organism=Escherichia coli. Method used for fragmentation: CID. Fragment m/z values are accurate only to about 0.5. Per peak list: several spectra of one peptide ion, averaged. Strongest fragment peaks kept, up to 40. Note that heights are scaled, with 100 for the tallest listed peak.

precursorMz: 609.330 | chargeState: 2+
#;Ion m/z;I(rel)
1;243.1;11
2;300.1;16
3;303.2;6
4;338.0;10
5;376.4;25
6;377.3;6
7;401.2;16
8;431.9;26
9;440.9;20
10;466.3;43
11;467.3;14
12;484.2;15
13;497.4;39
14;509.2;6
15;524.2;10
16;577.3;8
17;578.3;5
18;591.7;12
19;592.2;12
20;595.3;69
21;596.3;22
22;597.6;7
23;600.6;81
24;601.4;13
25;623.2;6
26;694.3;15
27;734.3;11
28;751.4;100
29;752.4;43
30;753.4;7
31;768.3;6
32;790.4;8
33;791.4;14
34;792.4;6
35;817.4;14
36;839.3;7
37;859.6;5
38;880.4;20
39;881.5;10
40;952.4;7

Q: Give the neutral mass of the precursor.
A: M = (m/z − 1.00728) × 2 = 1216.645 Da.

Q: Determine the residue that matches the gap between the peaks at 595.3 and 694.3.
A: The gap is 99.0, which matches valine (V), residue mass 99.1.

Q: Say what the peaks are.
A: 303.2 is y2 +KR, 466.3 is y3 +Y, 595.3 is y4 +E, 694.3 is y5 +V, 751.4 is y6 +G, 376.4 is y6++, 880.4 is y7 +E, 440.9 is y7++, 497.4 is y8++ +L, 524.2 is b5, 623.2 is b6 +V, 577.3 is y4-H2O, 431.9 is y7-H2O++, 734.3 is b7-H2O or y6-NH3, 600.6 is p-H2O++, 596.3 is y4 13C, 881.5 is y7 13C

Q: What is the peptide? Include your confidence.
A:
1. Q[Gln->pyro-Glu]ILEGVEYKR: very high, 99%

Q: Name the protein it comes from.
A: HTH-type transcriptional regulator KdgR (kdgR, P76268), residues 162 to 171.

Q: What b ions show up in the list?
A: b5 and b6.